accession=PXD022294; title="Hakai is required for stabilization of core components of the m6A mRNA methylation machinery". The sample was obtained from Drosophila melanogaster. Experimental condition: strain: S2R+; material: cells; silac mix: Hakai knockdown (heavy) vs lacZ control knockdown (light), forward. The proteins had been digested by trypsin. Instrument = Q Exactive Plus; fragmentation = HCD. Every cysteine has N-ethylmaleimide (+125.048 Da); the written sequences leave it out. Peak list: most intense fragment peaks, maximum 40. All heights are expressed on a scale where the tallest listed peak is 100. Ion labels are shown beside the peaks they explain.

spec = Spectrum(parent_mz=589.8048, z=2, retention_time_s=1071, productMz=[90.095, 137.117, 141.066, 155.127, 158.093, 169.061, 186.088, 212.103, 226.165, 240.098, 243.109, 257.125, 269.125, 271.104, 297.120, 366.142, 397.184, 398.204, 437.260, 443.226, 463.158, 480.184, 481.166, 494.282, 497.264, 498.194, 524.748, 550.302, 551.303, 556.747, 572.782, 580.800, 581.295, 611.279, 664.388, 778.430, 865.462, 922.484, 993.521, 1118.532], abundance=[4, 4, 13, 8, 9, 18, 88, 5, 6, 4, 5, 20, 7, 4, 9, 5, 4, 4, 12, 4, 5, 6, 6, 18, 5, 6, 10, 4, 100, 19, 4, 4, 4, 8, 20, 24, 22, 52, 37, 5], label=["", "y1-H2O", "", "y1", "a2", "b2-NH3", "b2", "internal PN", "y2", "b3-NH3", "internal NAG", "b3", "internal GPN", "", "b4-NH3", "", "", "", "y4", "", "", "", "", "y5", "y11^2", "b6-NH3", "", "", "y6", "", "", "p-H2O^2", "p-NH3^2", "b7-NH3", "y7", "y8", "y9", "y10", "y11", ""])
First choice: ANAGSNIGGPNAK[Label:13C(6)15N(2)], very strong, 99%
Monoisotopic mass: 1177.5931 Da; Bond coverage: 10 of 12; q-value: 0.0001; Source protein: LD07162p (vig, Q9V426); Organism: Drosophila melanogaster; Precursor neutral mass: 1177.595 Da